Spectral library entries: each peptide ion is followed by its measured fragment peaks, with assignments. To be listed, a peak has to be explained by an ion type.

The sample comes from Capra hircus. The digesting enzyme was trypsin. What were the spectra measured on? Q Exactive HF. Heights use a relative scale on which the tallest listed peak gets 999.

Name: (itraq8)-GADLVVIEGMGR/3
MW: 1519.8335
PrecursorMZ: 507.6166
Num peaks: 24
102.055 35 E immonium
104.053 60 M immonium
112.087 37 R-17 immonium
158.093 85 y1-17
175.119 99 y1
185.165 113 int(LV-28)
213.159 31 int(LV)
215.114 105 y2-17
232.140 61 y2
305.209 33 intact tag
346.154 40 y3-17
362.229 75 b1
403.176 34 y4-17
420.197 335 y4
433.269 90 b2
531.237 54 y5-18
548.294 999 b3
549.236 269 y5
661.379 465 b4
662.327 295 y6
732.455 36 a5
760.445 239 b5
761.400 227 y7
859.513 46 b6
Certainty: high

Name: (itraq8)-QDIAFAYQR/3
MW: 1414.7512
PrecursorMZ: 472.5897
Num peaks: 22
101.071 147 Q immonium
136.076 332 Y immonium
158.092 53 y1-17
175.119 262 y1
191.118 189 int(AF-28)
219.113 155 int(AF)
286.150 149 y2-17
290.150 76 int(AFA)
292.129 62 int(YQ)
303.175 58 y2
405.272 38 a1
433.266 298 b1
449.213 53 y3-17
466.241 167 y3
531.263 59 b2-17
537.277 281 y4
548.293 999 b2
633.386 35 a3
661.379 109 b3
684.345 239 y5
732.412 80 b4
755.382 245 y6
Certainty: high